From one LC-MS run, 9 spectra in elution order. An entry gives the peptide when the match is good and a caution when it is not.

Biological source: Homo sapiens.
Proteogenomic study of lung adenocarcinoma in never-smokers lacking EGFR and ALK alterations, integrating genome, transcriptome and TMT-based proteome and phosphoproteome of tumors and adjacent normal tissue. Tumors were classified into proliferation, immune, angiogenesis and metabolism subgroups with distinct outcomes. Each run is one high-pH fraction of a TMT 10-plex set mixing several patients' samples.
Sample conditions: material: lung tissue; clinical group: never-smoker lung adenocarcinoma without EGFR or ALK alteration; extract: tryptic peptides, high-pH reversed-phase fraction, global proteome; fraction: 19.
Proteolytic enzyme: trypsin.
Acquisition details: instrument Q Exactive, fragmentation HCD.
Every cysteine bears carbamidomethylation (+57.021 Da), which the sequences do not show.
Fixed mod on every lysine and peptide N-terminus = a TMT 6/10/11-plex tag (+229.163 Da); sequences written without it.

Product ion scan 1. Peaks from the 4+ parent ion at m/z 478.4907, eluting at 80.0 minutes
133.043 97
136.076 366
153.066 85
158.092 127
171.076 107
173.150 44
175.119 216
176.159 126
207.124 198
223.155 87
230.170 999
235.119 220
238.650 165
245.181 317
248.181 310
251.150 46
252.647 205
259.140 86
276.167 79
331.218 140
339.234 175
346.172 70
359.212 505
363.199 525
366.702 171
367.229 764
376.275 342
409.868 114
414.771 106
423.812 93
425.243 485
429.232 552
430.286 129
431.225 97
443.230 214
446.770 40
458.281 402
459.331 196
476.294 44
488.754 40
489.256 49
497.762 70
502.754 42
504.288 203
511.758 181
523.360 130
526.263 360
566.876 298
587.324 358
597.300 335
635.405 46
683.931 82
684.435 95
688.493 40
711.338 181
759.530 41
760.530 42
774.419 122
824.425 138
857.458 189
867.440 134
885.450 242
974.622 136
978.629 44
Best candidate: EVESM[+15.9949]GAHLNAYSTR with an M+1 precursor
Probability: 90%
Modifications: oxidation on M5
Formula: C77[13C]4H129N22[15N]O28S
Assignments: immonium Y 136.076, y(1)-NH3 158.092, y(1) 175.119, cleaved tag 230.170, y(2)-NH3 259.140, y(2) 276.167, a(1) 331.218, y(3)-NH3 346.172, b(1) 359.212, y(3) 363.199, a(2) 430.286, b(2) 458.281, y(4) 526.263, b(3) 587.324, y(5) 597.300, y(6) 711.338, y(7) 824.425, b(7)-CH4SO 885.450

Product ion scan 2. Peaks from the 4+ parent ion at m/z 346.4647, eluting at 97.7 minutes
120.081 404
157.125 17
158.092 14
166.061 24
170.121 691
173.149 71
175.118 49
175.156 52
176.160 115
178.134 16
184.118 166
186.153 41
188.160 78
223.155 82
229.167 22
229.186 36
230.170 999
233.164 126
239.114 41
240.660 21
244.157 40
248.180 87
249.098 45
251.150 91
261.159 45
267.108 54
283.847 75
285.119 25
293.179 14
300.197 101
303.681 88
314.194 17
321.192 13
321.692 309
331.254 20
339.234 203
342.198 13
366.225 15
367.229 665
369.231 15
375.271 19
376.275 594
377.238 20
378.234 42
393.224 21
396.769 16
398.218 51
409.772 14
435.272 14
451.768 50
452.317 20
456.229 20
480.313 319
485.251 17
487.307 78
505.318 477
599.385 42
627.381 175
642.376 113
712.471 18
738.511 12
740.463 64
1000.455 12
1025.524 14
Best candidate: HLFLHEK with an M+1 precursor
Probability: 99%
Modifications: only the fixed ones
Formula: C60[13C]8H106N14[15N]2O14
Assignments: immonium F 120.081, b(1)++ 184.118, int. LH-CO 223.155, cleaved tag 230.170, int. LF-CO 233.164, int. HE-CO 239.114, b(2)++ 240.660, y(2)-H2O++ 244.157, int. HE-H2O 249.098, int. LH 251.150, int. LF 261.159, int. HE 267.108, b(5)+++ 293.179, b(3)++ 314.194, y(3)++ 321.692, a(1) 339.234, b(1) 367.229, y(4)-H2O++ 369.231, y(1) 376.275, y(4)++ 378.234, int. FLH 398.218, y(5)++ 451.768, a(2) 452.317, b(2) 480.313, y(2)-H2O 487.307, y(2) 505.318, a(3) 599.385, b(3) 627.381, y(3) 642.376, a(4) 712.471, b(4) 740.463

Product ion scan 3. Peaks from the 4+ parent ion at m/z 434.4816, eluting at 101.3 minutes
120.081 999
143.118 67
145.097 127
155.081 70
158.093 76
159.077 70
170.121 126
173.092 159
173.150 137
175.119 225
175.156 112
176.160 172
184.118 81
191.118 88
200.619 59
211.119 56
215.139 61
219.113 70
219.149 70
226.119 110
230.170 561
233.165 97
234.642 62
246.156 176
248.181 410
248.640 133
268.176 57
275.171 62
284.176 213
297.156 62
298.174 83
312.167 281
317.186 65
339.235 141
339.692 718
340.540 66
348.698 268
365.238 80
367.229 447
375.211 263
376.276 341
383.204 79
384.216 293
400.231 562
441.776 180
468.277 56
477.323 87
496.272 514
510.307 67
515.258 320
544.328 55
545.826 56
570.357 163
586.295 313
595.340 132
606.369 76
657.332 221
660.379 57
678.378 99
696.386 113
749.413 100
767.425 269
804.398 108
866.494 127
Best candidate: HEVTAVFAADAM[+15.9949]AR with an M+1 precursor
Probability: 90%
Modifications: oxidation on M12
Formula: C72[13C]4H121N20[15N]O23S
Assignments: immonium F 120.081, int. TA-CO 145.097, int. TA-H2O 155.081, y(1)-NH3 158.093, int. TA 173.092, y(1) 175.119, b(1)++ 184.118, int. FA-CO 191.118, int. FA 219.113, cleaved tag 230.170, y(2) 246.156, b(2)++ 248.640, b(3)++ 298.174, a(1) 339.235, b(4)-H2O++ 339.692, b(4)++ 348.698, b(1) 367.229, b(5)-H2O++ 375.211, b(5)++ 384.216, y(4)-CH4SO 400.231, a(2) 468.277, b(2) 496.272, y(5)-CH4SO 515.258, y(6)-CH4SO 586.295, b(3) 595.340, y(7)-CH4SO 657.332, b(4)-H2O 678.378, b(4) 696.386, b(5)-H2O 749.413, b(5) 767.425, y(8)-CH4SO 804.398, b(6) 866.494

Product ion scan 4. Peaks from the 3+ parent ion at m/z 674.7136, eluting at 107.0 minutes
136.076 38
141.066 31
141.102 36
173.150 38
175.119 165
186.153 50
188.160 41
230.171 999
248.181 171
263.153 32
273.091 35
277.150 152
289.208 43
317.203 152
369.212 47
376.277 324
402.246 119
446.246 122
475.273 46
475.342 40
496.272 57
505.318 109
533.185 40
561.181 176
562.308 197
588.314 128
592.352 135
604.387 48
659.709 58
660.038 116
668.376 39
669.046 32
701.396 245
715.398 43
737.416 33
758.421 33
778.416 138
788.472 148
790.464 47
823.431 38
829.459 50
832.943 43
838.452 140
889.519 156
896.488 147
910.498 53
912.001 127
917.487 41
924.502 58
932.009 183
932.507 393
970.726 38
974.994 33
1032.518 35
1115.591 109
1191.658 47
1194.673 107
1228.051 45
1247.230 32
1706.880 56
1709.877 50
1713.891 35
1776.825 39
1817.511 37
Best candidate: STGSLLTPTRGESEK with an M+1 precursor
Probability: 99%
Modifications: only the fixed ones
Formula: C80[13C]8H151N21[15N]2O30
Assignments: cleaved tag 230.171, a(1) 289.208, b(1) 317.203, y(1) 376.277, b(3) 475.273, y(2) 505.318, b(4) 562.308, y(3) 592.352, prec-H2O+++ 668.376, b(12)++ 715.398, y(5) 778.416, b(6) 788.472, b(14)++ 823.431, b(7) 889.519, y(6)-NH3 917.487, y(8)-NH3 1115.591

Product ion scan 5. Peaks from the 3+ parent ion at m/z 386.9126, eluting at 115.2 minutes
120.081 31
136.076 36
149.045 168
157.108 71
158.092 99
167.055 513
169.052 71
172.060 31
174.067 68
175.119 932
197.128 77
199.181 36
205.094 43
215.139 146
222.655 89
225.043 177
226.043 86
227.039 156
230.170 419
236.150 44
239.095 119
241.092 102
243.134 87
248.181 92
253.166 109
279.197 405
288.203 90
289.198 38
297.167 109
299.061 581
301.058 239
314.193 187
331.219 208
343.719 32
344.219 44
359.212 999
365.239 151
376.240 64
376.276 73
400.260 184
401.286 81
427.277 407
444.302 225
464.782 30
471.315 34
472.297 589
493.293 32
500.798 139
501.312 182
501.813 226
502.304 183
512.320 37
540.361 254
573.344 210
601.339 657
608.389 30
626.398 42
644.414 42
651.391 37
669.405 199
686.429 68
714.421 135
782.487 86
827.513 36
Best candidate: EIELLRR with an M+1 precursor
Probability: 99%
Modifications: only the fixed ones
Formula: C48[13C]4H93N14[15N]O14
Assignments: y(1)-H2O 157.108, y(1)-NH3 158.092, y(1) 175.119, int. IE-CO 215.139, y(3)++ 222.655, cleaved tag 230.170, int. IE 243.134, y(4)++ 279.197, y(2)-NH3 314.193, y(2) 331.219, y(5)++ 343.719, y(5)++ M+1 344.219, b(1) 359.212, y(6)++ 400.260, y(3)-NH3 427.277, y(3) 444.302, b(2) 472.297, int. ELLR 512.320, y(4)-NH3 540.361, a(3) 573.344, b(3) 601.339, y(5)-NH3 669.405, y(5) 686.429, b(4) 714.421, y(6)-NH3 782.487, b(5) 827.513

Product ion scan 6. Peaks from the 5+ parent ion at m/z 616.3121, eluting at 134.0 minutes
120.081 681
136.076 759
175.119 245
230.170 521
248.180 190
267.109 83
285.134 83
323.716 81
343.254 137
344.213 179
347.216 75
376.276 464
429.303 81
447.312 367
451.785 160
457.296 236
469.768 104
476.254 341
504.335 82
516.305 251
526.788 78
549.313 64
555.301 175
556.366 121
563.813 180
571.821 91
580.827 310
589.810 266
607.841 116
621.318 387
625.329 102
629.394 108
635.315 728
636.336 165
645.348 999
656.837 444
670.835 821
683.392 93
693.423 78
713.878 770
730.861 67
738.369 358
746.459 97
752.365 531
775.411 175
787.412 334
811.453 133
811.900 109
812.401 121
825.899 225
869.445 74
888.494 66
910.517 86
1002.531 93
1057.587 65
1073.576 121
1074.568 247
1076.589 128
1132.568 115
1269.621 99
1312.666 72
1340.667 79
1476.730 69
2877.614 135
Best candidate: IFRYENGCAYFHEEEREGLAK with an M+1 precursor
Probability: 99%
Modifications: only the fixed ones
Formula: C132[13C]8H208N34[15N]2O40S
Assignments: immonium F 120.081, immonium Y 136.076, cleaved tag 230.170, int. HE 267.109, int. FH 285.134, b(3)++ 323.716, b(1) 343.254, y(1) 376.276, y(2)-H2O 429.303, y(2) 447.312, y(6)++ 451.785, b(5)++ 469.768, y(10)+++ 476.254, y(7)++ 516.305, b(6)++ 526.788, b(7)++ 555.301, y(8)-H2O++ 571.821, y(8)++ 580.827, b(3)-NH3 629.394, b(8)++ 635.315, y(9)-H2O++ 636.336, y(9)++ 645.348, b(9)++ 670.835, y(10)++ 713.878, y(5) 746.459, b(10)++ 752.365, y(11)++ 787.412, b(11)++ 825.899, b(8) 1269.621, a(9) 1312.666, b(9) 1340.667

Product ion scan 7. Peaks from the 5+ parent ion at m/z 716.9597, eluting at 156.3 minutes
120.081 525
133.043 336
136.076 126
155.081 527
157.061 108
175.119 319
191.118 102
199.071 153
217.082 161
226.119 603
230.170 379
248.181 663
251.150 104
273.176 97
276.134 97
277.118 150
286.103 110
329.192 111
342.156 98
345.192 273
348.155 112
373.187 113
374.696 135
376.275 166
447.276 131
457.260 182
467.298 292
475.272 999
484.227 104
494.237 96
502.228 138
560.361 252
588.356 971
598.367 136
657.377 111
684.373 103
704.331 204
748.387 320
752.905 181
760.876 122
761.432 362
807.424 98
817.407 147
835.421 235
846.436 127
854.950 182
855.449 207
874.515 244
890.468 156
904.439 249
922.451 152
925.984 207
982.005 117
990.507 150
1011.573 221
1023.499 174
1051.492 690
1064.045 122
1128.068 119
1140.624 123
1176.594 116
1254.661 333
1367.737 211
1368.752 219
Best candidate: SGTICSSELP[+15.9949]GAFEAAGFHLNEHLYNMIIR with an M+1 precursor
Probability: 50%
Runners-up: SGTICSSELPGAFEAAGFHLNEHLYNM[+15.9949]IIR with an M+1 precursor [10%]
The fragments leave the site open.
Assignments for the first candidate: immonium F 120.081, immonium C(cam) 133.043, immonium Y 136.076, y(1) 175.119, cleaved tag 230.170, int. GAF 276.134, int. GFH 342.156, int. AFE 348.155, a(3) 447.276, b(3)-H2O 457.260, b(3) 475.272, int. HLNE 494.237, a(4) 560.361, b(4) 588.356, b(5) 748.387, a(6) 807.424, b(6)-H2O 817.407, b(6) 835.421, b(7)-H2O 904.439, b(7) 922.451, a(8) 1023.499, b(8) 1051.492

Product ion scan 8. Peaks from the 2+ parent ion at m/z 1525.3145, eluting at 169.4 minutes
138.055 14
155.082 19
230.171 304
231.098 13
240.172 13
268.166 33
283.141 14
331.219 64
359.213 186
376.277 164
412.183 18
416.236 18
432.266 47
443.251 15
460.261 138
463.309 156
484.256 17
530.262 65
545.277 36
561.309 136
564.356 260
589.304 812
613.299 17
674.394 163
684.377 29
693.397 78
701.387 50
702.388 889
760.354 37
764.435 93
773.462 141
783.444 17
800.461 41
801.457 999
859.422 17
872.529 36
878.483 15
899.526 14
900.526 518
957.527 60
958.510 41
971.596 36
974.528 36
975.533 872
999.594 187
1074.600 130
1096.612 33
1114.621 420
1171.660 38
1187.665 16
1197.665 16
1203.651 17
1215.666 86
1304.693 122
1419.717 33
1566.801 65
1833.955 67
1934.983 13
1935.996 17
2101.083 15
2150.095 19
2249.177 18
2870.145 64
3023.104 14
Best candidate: ETELVVVDTPGIFDTEVPNAETSK with an M+1 precursor
Probability: 90%
Modifications: only the fixed ones
Formula: C129[13C]8H220N28[15N]2O47
Assignments: int. PG 155.082, cleaved tag 230.171, int. TE 231.098, int. PGI 268.166, int. PNA 283.141, a(1) 331.219, b(1) 359.213, y(1) 376.277, int. PNAE 412.183, a(2) 432.266, int. TELV 443.251, b(2) 460.261, y(2) 463.309, int. PGIFD 530.262, a(3) 561.309, y(3) 564.356, b(3) 589.304, a(4) 674.394, b(4)-H2O 684.377, y(4) 693.397, b(4) 702.388, y(5) 764.435, a(5) 773.462, b(5)-H2O 783.444, b(5) 801.457, a(6) 872.529, y(6) 878.483, b(6) 900.526, y(7)-H2O 957.527, y(7)-NH3 958.510, a(7) 971.596, y(7) 975.533, b(7) 999.594, y(8) 1074.600, b(8)-H2O 1096.612, b(8) 1114.621, b(9)-H2O 1197.665, y(9) 1203.651, b(9) 1215.666, y(10) 1304.693, y(11) 1419.717, y(12) 1566.801, y(15) 1833.955, y(16) 1934.983, y(16) M+1 1935.996

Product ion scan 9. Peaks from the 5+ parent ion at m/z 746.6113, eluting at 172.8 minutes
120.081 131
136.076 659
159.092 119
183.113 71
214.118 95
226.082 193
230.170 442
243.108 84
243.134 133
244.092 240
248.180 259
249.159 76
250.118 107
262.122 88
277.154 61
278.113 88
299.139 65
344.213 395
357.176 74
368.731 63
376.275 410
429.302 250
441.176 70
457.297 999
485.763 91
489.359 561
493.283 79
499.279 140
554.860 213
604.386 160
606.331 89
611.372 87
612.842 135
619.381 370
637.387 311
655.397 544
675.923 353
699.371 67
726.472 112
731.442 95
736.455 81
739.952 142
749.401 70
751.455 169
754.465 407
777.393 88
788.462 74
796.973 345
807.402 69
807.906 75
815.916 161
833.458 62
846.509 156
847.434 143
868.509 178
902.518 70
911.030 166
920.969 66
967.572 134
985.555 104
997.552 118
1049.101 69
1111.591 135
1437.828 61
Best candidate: NIPTVNENLENYYLEVNQLEKFDIK with an M+2 precursor
Probability: 99%
Modifications: only the fixed ones
Formula: C161[13C]12H271N36[15N]3O51
Assignments: immonium F 120.081, immonium Y 136.076, int. VN 214.118, int. NE-H2O 226.082, cleaved tag 230.170, int. NQ 243.108, int. LE 243.134, int. NE 244.092, int. YL-CO 249.159, int. NY-CO 250.118, int. YL 277.154, int. NY 278.113, b(1) 344.213, int. ENL 357.176, y(1) 376.275, a(2) 429.302, int. NYY 441.176, b(2) 457.297, y(2) 489.359, y(5)++ 554.860, y(3) 604.386, y(6)++ 619.381, b(4)-H2O 637.387, b(4) 655.397, y(7)++ 675.923, a(5) 726.472, y(8)-NH3++ 731.442, b(5)-H2O 736.455, y(8)++ 739.952, int. EKFD 749.401, y(4) 751.455, b(5) 754.465, y(9)-NH3++ 788.462, y(9)++ 796.973, y(10)++ 846.509, b(6) 868.509, y(11)-NH3++ 902.518, y(11)++ 911.030, y(12)++ 967.572, b(7) 997.552, y(13)++ 1049.101, b(8) 1111.591